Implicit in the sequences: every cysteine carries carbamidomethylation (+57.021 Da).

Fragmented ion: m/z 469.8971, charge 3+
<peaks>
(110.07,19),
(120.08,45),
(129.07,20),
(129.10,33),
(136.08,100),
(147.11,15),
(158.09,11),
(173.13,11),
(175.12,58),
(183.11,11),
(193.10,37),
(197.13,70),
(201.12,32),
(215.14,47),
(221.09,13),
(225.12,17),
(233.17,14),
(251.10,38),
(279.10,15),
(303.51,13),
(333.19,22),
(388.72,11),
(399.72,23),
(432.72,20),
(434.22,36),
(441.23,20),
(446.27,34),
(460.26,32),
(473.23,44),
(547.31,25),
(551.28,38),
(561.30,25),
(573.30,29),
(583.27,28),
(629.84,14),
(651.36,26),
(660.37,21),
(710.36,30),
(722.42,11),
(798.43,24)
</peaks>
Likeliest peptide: EIGYM(+15.99)FGQYKR (high, 99%)
Modified residues: oxidation on M5; Precursor error: +3.0 ppm; Matched intensity: 42%; Measured neutral mass: 1406.669 Da; Order not shown by the fragments: E1-I2, G3-Y4, G7-K10
Peak annotations:
Imm-Y: 136.08
y1: 175.12
a2: 215.14
Imm-F: 120.08
y7^2: 473.23
y9-CH4SO^2: 551.28
y9^2: 583.27
y5: 651.36
y6: 798.43
y6^2: 399.72
y7-CH4SO^2: 441.23
b2-H2O: 225.12
y1-NH3: 158.09

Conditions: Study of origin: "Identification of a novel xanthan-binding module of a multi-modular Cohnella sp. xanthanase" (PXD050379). The sample was obtained from Cohnella sp. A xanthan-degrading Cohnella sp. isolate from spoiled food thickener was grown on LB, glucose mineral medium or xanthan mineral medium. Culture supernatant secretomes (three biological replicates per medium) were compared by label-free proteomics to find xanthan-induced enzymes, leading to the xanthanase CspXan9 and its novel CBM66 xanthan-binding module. Protease for the digest: trypsin. Tandem mass spectra were obtained on Q Exactive HF by means of HCD fragmentation.